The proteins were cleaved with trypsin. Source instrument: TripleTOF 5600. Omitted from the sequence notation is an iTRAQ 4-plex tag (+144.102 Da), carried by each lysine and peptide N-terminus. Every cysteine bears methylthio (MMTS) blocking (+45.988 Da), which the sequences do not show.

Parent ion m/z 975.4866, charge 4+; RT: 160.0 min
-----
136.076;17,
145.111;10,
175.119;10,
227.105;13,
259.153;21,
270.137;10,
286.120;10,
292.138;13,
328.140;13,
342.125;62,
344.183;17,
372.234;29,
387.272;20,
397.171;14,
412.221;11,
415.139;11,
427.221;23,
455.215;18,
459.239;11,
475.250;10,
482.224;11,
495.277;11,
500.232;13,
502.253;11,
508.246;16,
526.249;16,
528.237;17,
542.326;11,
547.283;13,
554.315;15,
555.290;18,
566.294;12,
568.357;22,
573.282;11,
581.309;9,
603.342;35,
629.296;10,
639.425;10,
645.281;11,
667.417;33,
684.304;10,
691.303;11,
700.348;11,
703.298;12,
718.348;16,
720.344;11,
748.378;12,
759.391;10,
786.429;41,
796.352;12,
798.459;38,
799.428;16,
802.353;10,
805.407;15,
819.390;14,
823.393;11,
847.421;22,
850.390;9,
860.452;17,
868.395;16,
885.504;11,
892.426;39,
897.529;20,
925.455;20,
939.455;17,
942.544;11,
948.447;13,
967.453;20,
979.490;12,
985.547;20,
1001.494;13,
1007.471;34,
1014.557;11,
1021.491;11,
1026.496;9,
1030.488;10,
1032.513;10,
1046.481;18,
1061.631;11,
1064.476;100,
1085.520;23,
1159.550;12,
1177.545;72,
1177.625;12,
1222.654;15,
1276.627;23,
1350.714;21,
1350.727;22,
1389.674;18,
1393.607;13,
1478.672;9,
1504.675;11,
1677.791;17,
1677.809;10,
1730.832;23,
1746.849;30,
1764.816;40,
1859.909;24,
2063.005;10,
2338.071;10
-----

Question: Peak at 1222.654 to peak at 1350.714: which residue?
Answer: Subtraction gives 128.060, which matches the residue mass of glutamine (Q) (128.059).

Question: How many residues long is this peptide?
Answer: Peptide length = 34 residues.

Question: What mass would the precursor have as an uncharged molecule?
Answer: From (m/z − 1.00728) × 4 we get 3897.917 Da.

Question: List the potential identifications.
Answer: NLPVVMVMGHQPDDSIYQPEDLVIGDSSDTDVLR
Certainty: good

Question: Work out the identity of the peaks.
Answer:
imm Y	136.076
y(1)	175.119
b(1)	259.153
internal PED	342.125
b(2)	372.234
y(3)	387.272
b(4)	568.357
y(5)	603.342
a(5)	639.425
b(5)	667.417
y(6)-H2O	700.348
b(6)	798.459
y(7)	805.407
y(8)	892.426
b(7)	897.529
b(16)(2+)	939.455
y(9)	1007.471
y(10)-H2O	1046.481
y(10)	1064.476
y(11)-H2O	1159.550
y(11)	1177.545
b(10)	1222.654
y(12)	1276.627
b(11)	1350.714
b(14)	1677.809
y(16)	1730.832
b(15)-H2O	1746.849
b(15)	1764.816
b(16)-H2O	1859.909

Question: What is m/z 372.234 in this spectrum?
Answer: At m/z 372.234 the ion is b(2), which denotes the first 2 residues (NL), charge 1+.

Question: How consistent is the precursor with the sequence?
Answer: Error in ppm: +7.3 (calculated m/z 975.4794).

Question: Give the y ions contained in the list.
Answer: y1, y3, y5, y7, y8, y9, y10, y11, y12 and y16.